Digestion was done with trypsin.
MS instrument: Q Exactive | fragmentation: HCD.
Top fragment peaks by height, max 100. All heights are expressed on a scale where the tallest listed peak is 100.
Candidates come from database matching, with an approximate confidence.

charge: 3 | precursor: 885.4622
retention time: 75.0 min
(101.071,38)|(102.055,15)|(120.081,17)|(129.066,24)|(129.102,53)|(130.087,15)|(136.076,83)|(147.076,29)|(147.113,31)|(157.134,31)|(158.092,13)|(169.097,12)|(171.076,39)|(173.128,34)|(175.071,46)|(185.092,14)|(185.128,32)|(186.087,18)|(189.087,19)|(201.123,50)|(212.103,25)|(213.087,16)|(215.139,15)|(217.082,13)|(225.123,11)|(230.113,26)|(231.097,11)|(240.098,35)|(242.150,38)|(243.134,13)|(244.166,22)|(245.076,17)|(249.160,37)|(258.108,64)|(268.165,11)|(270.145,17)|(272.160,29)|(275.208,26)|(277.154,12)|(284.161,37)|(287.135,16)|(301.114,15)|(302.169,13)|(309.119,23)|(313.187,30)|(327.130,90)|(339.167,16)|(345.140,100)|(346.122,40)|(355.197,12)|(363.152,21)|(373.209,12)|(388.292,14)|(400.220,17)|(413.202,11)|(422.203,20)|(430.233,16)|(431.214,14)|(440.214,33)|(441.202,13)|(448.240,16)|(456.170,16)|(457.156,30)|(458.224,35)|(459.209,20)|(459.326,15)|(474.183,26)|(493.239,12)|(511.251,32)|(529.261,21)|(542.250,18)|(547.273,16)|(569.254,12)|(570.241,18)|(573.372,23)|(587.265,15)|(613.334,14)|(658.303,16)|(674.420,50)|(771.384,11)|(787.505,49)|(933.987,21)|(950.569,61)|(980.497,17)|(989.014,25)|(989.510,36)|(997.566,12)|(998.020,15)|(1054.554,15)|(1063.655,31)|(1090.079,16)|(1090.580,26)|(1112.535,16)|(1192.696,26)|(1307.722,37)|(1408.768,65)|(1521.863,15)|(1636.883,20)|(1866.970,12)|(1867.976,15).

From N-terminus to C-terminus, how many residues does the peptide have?
The peptide has 24 residues.

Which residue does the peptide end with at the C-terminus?
Residue: lysine (K).

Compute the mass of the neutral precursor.
2653.365 Da; that is (m/z − 1.00728) times 3.

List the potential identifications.
SSTSIAIQTEDITDELYLTNALKK
Posterior probability: 99%

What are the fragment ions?
ion	m/z
b(4)-H2O	345.140
Imm-Y	136.076
y(12)	1408.768
b(3)-H2O	258.108
y(8)	950.569
y(1)-H2O	129.102
y(6)	674.420
int. SI	201.123
y(7)	787.505
b(2)	175.071
int. ST-H2O	171.076
int. IQ	242.150
Imm-Q	101.071
int. LY-CO	249.160
y(11)	1307.722
int. TSI-H2O	284.161
y(17)-NH3²⁺	989.510
b(5)-H2O	458.224
int. SI-CO	173.128
int. IA	185.128
y(1)	147.113
y(9)	1063.655
int. IA-CO	157.134
int. AIQ	313.187
int. SIA	272.160
a(2)	147.076
int. QT	230.113
y(19)²⁺ M+1	1090.580
y(2)	275.208
int. QTED	474.183
y(10)	1192.696
y(17)-H2O²⁺	989.014
int. QT-H2O	212.103
y(5)	573.372
y(16)²⁺	933.987
b(4)	363.152
b(6)-H2O	529.261
int. TEDI	459.209
y(14)	1636.883
int. ST	189.087
int. NA	186.087
int. LTNA	400.220
int. ED	245.076
y(19)²⁺	1090.079
b(6)	547.273
int. TNA	287.135
int. TE-H2O	213.087
y(17)²⁺	998.020
y(13)	1521.863
y(4)	459.326
y(1)-NH3	130.087
y(16) M+1	1867.976
y(18)²⁺	1054.554
int. IT	215.139
Imm-E	102.055
y(3)	388.292
int. TD	217.082
int. TSI	302.169
int. NA-CO	158.092
int. EL	243.134
int. LY	277.154
y(16)	1866.970
int. TSIA	373.209
b(8)-NH3	771.384
int. EL-H2O	225.123
int. TE	231.097

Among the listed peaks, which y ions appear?
y1, y2, y3, y4, y5, y6, y7, y8, y9, y10, y11, y12, y13, y14, y16, y17, y18 and y19.